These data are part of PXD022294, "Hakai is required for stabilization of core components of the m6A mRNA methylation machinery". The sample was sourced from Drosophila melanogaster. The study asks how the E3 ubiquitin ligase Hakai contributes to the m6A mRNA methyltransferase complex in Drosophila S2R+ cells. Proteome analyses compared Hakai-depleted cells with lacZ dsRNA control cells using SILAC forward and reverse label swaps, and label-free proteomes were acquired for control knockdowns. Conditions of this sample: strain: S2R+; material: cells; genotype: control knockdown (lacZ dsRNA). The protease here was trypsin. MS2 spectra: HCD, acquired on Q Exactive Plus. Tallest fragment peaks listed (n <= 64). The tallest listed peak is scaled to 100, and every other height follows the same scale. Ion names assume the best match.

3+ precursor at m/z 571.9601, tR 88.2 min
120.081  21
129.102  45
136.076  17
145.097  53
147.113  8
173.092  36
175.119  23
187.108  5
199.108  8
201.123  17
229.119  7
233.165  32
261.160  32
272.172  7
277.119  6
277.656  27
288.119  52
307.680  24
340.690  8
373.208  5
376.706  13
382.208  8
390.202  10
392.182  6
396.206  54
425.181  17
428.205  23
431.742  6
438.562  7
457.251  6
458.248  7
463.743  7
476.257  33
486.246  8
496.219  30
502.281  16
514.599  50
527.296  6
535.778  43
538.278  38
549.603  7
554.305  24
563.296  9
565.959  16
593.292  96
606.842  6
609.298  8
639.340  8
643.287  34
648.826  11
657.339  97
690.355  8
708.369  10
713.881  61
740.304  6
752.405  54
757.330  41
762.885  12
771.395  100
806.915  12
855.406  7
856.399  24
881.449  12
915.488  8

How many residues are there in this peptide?
14 residues in total.

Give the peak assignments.
y1 at 175.119 | y2 at 272.172 | y4++ at 307.680 | y8++ at 535.778 | y9++ at 593.292 | y10++ at 657.339 | y11++ at 713.881 | y11+++ at 476.257 | y12++ at 771.395 | y12+++ at 514.599 | y13++ at 806.915 | y13+++ at 538.278 | b2 at 173.092 | b3 at 288.119 | b9++ at 486.246 | y10-NH3++ at 648.826 | y12-NH3++ at 762.885 | a2 at 145.097 | precursor-H2O+++ at 565.959 | internal DL-CO at 201.123 | internal DL at 229.119

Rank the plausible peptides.
TADLKDVNNEWRPR
Posterior probability: 0.99